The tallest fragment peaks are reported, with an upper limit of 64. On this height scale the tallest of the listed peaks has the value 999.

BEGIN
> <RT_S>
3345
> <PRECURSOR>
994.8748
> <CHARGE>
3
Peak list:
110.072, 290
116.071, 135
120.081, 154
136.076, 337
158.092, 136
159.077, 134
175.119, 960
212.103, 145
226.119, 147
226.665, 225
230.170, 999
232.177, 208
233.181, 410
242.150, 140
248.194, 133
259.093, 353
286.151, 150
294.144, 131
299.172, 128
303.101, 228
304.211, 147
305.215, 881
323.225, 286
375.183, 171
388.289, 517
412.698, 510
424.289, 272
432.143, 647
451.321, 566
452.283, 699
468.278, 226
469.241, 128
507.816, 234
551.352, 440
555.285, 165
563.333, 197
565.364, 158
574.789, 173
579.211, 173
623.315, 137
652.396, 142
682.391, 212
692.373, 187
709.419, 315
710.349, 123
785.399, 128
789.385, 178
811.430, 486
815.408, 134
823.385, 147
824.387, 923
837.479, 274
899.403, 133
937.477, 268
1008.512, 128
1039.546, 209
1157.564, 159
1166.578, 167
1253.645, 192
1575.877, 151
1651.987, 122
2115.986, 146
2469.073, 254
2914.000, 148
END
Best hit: [TMTpro]-FVMEVEVDGQK[TMTpro]FQGAGSNK[TMTpro] (99%)
Molecular formula: C114[13C]21H215N27[15N]6O39S; Calculated mass: 2981.6102 Da; Precursor error: -2.6 ppm; Share of listed intensity explained: 28%; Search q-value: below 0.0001; From protein: Interleukin enhancer-binding factor 3 (ILF3, Q12906)
Peaks accounted for:
120.081 immonium F
305.215 cleaved tag
424.289 a1
451.321 y1
452.283 b1
551.352 b2
565.364 y2
652.396 y3
682.391 b3
709.419 y4
811.430 b4
837.479 y6
1039.546 b6
1253.645 b8

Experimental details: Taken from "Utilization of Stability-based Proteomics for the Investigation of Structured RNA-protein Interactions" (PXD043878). The sample was obtained from Homo sapiens. Recorded for this sample: strain: LNCaP; material: nuclear lysate. Proteins were proteolysed with trypsin. Run on Orbitrap Exploris 480, fragmented with HCD.